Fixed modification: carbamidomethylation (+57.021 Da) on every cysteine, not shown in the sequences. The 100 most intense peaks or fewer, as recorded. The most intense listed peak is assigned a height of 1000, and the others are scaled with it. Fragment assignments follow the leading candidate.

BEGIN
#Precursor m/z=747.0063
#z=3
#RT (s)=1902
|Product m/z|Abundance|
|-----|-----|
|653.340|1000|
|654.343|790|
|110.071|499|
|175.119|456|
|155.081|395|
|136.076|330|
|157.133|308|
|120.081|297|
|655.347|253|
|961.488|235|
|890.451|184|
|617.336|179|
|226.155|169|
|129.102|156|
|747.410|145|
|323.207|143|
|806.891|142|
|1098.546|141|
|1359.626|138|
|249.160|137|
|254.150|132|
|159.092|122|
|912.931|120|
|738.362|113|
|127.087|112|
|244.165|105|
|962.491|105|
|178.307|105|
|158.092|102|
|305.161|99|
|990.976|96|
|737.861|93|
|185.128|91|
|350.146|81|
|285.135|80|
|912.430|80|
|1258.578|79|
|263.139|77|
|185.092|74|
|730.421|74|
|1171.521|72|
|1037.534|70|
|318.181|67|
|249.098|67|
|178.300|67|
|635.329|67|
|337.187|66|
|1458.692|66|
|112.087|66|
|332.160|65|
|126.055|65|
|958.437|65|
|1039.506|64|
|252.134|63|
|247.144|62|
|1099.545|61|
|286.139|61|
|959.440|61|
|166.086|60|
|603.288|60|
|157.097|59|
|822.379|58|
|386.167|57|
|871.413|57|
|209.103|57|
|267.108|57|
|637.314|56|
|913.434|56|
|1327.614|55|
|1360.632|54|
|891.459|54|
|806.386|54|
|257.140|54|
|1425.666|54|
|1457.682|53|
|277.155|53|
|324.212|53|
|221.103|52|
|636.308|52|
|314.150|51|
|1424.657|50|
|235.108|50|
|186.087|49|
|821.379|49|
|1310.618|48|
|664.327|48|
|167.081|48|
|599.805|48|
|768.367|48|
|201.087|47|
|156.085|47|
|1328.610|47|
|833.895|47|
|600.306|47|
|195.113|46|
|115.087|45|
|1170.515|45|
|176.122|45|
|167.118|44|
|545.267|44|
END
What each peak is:
y1 +R: 175.119
y6: 617.336
y7 +I: 730.421
y8 +C: 890.451
y9 +A: 961.488
y10 +H: 1098.546
y11 +C: 1258.578
y12 +T: 1359.626
y13 +V: 1458.692
b2 +AL: 185.128
y1-NH3: 158.092
b2-H2O: 167.118
a2: 157.133
int LGD: 286.139
imm H: 110.071
imm R-NH3: 112.087
imm Y: 136.076
y1 13C: 176.122
y8 13C: 891.459
y9 13C: 962.491
y10 13C: 1099.545
y12 13C: 1360.632
Ranked matches:
#1 ALGDYM[+15.9949]NVTCHACIGGTNLR - 0.99
Molecular formula: C91H147N29O31S3
Calculated monoisotopic mass: 2237.9980 Da
Matched intensity: 30%
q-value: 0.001
From protein: Eukaryotic initiation factor 4A (O3P69_006592, A0AAW0U6S6)
Organism: Scylla paramamosain
Precursor neutral mass: 2237.997 Da
Specificity: one end was not made by the enzyme
Order taken from the database: A1-L2, G3-N7, G15-L19

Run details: The sample derives from Scylla paramamosain. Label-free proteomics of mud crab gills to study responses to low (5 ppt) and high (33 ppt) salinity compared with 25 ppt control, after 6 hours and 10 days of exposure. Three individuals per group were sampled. Gill proteins extracted with 8 M urea and sonication, cleaned up, separated by SDS-PAGE in five fractions, in-gel trypsin digestion, fractions pooled; C18 nanoLC with 194 min gradient on Orbitrap Fusion Lumos, DDA HCD; MaxQuant LFQ. The peptides result from digestion with trypsin. The peptide ions were fragmented by HCD; the mass spectrometer was Orbitrap Fusion Lumos.